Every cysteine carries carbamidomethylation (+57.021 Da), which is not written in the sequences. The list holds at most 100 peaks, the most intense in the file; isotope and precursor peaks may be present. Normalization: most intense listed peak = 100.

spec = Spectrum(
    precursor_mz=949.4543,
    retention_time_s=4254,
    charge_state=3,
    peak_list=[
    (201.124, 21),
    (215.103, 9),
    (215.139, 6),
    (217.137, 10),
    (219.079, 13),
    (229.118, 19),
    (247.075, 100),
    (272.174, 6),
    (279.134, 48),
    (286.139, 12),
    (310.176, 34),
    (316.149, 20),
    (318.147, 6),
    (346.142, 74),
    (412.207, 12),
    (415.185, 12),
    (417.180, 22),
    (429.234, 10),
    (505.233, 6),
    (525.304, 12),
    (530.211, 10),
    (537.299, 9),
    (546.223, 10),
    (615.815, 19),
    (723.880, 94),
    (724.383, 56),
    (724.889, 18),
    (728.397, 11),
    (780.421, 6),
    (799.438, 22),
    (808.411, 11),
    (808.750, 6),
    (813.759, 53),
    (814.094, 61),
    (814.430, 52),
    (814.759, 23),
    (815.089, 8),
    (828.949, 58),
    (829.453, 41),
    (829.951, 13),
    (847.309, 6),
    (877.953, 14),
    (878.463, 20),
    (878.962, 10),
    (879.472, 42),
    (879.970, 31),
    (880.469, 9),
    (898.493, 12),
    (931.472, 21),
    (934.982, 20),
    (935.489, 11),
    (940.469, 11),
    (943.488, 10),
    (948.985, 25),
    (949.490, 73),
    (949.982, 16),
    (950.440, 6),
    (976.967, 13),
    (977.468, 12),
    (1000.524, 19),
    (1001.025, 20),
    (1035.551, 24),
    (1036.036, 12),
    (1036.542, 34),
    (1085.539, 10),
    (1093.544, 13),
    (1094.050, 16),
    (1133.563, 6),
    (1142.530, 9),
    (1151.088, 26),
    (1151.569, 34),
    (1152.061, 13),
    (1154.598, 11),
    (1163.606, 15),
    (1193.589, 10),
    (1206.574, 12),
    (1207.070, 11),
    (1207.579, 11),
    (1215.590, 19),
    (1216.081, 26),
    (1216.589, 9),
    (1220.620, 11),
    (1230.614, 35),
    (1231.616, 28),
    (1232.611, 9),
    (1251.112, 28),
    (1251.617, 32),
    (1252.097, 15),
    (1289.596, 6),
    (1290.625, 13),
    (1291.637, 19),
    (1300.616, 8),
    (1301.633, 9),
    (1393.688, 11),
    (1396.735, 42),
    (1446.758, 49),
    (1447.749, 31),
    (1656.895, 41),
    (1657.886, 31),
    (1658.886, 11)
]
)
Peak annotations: -
Shortlist: no reliable match
Neutral mass: 2845.341 Da

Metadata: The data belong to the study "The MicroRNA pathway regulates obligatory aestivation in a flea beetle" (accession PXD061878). The sample derives from Psylliodes chrysocephalus. The sample: material: whole body, adult females (pool of 4). Digestion enzyme: trypsin. Instrument: Q Exactive (fragmentation by HCD).